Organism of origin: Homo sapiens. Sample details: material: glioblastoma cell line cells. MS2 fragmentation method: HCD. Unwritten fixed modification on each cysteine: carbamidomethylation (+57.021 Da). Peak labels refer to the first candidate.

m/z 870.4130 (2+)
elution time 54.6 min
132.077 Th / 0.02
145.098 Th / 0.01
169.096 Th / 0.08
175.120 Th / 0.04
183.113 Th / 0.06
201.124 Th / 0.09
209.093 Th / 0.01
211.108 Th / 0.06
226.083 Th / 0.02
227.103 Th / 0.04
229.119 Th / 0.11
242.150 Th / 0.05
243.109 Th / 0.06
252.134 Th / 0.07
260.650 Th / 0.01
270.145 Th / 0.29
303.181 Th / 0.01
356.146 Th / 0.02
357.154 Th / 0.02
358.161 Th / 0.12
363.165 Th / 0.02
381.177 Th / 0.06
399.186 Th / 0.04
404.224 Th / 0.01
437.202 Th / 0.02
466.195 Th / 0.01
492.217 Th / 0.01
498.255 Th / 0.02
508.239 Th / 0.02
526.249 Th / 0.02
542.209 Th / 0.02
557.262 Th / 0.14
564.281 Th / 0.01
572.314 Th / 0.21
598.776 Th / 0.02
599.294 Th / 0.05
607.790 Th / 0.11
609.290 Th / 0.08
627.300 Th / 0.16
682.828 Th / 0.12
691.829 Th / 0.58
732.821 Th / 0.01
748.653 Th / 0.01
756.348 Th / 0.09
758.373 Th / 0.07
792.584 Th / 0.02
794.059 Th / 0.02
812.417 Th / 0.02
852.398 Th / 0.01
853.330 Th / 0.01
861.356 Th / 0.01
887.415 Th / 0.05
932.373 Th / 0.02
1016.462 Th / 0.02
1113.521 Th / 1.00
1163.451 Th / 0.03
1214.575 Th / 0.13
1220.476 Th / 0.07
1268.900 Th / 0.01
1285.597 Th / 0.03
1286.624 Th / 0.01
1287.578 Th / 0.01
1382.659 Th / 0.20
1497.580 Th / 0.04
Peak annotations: {"y(1)": 175.12, "y(2)": 303.18, "y(3)": 404.22, "y(5)": 572.31, "y(7)": 758.37, "y(8)": 887.42, "y(9)": 1016.46, "y(10)": 1113.52, "y(10)^2": 557.26, "y(11)": 1214.58, "y(11)^2": 607.79, "y(12)": 1285.60, "y(13)": 1382.66, "y(13)^2": 691.83, "y(14)^2": 756.35, "b(2)": 229.12, "b(3)": 358.16, "b(5)": 526.25, "b(6)": 627.30, "y(11)-H2O^2": 598.78, "y(13)-H2O^2": 682.83, "b(2)-H2O": 211.11, "b(4)-H2O": 437.20, "b(5)-H2O": 508.24, "b(6)-H2O": 609.29, "a(2)": 201.12, "a(5)": 498.26, "int. PA": 169.10, "int. EP-H2O": 209.09, "int. EP": 227.10, "int. PAT-H2O": 252.13, "int. PAT": 270.15, "int. PEE": 356.15, "int. EPAT": 399.19, "int. PEEGE": 542.21}
Proposed sequence: EVEPATPEEGEPATQR (prob. 0.99)
PTMs: none
Molecular formula: C72H114N20O30
Calculated monoisotopic mass: 1738.8010 Da
Share of listed intensity explained: 85%
Neutral mass: 1738.811 Da
Stretches of unproven order: E1-V2, G10-E11, P12-A13